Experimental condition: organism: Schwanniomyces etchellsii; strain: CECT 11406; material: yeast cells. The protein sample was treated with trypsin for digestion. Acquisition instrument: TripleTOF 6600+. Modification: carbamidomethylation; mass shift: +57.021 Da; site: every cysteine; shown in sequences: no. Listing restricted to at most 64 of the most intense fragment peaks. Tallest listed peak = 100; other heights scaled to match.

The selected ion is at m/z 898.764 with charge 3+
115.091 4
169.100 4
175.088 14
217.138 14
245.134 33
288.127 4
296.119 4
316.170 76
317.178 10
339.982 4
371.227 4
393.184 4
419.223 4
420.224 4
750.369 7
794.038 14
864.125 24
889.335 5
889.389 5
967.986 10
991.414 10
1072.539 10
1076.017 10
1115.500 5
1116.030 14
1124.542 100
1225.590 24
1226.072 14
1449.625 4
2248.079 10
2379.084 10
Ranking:
1. LMAMPSESSGSDEIVCQGDKQIIAK, probable, 90%
PTMs: only the fixed ones
Share of listed intensity explained: 68%
Bond coverage: 6 of 24
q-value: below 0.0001
Neutral mass: 2693.270 Da
Order not shown by the fragments: L1-M2, S6-E7, S8-G10, S11-K25
Ions assigned: 1124.542 [y21++]; 316.170 [b3]; 245.134 [b2]; 1225.590 [y23++]; 217.138 [a2]; 1116.030 [y21-NH3++]; 967.986 [y18++]; 991.414 [b10]; 1076.017 [y20++]; 2248.079 [y21]; 2379.084 [y22]